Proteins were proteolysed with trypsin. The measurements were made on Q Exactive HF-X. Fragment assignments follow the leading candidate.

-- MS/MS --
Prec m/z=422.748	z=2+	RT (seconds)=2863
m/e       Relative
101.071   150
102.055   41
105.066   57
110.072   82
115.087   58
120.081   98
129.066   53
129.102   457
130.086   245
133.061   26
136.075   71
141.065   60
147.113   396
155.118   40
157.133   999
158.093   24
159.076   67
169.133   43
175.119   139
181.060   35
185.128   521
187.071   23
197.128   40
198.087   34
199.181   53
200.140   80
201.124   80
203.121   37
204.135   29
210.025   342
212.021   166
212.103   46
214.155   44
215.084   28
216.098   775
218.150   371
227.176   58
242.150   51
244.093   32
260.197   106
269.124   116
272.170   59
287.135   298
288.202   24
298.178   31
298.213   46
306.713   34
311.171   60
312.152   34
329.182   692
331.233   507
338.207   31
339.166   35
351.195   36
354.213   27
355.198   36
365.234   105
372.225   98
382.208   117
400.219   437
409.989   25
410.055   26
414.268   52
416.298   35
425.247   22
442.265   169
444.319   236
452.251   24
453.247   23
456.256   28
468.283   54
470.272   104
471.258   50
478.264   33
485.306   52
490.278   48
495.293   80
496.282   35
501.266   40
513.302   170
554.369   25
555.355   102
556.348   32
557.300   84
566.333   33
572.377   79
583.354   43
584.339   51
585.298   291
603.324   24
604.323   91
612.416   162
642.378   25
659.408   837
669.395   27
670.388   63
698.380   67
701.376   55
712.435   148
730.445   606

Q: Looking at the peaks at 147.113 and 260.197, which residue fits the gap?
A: The difference is 113.084, which corresponds to leucine or isoleucine (L/I), residue mass 113.084.

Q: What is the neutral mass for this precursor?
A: 843.481 Da; that is (m/z − 1.00728) times 2.

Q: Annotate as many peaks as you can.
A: 147.113 y1 +K | 260.197 y2 +I | 730.445 y7 | 216.098 b2 +NT | 287.135 b3 +A | 400.219 b4 +I | 471.258 b5 +A | 585.298 b6 +N | 698.380 b7 +I | 129.102 y1-H2O | 130.086 y1-NH3 | 712.435 y7-H2O | 198.087 b2-H2O | 269.124 b3-H2O | 382.208 b4-H2O | 453.247 b5-H2O | 372.225 a4 | 557.300 a6 | 670.388 a7

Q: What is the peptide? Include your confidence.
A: NTAIANIK
Match confidence: 98%

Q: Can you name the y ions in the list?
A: y1, y2 and y7.

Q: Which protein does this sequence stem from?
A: Tubulin alpha chain (DPMN_016616, A0A9D4S6Q2, Dreissena polymorpha), residues 329 to 336.

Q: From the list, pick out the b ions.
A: b2, b3, b4, b5, b6 and b7.